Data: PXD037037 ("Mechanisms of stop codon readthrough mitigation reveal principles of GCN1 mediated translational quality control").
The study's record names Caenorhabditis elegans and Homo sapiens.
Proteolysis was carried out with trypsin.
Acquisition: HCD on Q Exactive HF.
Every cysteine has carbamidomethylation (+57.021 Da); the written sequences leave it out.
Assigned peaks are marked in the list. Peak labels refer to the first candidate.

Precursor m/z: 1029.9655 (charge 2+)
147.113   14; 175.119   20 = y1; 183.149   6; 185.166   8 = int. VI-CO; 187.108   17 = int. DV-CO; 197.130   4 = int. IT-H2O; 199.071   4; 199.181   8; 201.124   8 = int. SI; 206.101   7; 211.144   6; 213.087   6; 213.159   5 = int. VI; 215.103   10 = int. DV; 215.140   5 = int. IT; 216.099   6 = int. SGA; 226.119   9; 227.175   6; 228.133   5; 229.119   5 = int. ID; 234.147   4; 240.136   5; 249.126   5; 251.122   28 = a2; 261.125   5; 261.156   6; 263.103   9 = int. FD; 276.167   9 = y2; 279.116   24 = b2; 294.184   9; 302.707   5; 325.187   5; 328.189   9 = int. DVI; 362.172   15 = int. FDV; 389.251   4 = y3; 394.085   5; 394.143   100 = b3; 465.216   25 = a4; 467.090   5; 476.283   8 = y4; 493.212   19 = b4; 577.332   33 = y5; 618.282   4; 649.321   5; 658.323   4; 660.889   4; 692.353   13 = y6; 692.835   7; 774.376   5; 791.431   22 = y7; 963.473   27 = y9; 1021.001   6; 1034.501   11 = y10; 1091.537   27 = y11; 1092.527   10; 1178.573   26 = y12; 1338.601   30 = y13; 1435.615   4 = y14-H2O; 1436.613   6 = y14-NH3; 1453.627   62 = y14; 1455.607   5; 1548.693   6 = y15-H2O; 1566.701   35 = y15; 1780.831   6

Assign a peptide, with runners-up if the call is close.
MFDVIDCSGAGDVDTSITR [near certain]

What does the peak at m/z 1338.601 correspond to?
The m/z 1338.601 peak is y13, meaning the last 13 residues (CSGAGDVDTSITR), charge 1+.